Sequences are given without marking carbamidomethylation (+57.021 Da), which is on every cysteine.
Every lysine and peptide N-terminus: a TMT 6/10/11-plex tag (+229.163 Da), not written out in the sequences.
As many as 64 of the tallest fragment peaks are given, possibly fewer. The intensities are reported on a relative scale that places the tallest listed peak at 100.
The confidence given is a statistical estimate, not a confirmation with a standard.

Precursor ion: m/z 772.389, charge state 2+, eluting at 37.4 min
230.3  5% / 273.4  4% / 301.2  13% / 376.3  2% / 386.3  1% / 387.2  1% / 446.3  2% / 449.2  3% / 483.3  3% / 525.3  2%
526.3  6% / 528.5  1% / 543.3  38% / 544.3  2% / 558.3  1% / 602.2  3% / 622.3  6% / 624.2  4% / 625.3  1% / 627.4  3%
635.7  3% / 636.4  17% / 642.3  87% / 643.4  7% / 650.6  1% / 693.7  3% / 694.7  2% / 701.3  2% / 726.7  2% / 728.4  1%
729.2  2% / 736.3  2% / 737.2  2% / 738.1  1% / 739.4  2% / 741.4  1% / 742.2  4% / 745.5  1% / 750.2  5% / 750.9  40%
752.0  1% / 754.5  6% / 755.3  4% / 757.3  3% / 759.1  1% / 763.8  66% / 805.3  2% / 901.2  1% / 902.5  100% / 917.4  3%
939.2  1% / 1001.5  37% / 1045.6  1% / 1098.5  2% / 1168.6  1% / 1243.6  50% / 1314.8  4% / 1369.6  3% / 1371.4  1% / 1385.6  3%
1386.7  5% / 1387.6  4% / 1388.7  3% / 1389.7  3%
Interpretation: APTQCDVPPSSR
Estimated probability: 0.99
PTMs: only the fixed ones | Calculated mass: 1542.7663 Da | Intensity explained: 73% | Bond coverage: 7 of 11 | Source protein: Lysosomal alpha-glucosidase (Gaa, P70699) | Species: Mus musculus
Assignments:
* 902.5 = b6
* 642.3 = y6
* 763.8 = p-H2O 2+
* 1243.6 = y11
* 543.3 = y5
* 1001.5 = b7
* 301.2 = b1
* 643.4 = y6 13C
* 622.3 = y11 2+
* 526.3 = y5-NH3
* 273.4 = a1
* 627.4 = b4
* 917.4 = y8
* 1369.6 = b11
* 757.3 = y7
* 446.3 = y4
* 544.3 = y5 13C
* 739.4 = y7-H2O

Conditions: The origin of the sample is Mus musculus. Cleavage enzyme: trypsin. Precursor fragmentation: CID. Fragment masses are of low resolution, good to about 0.5 m/z.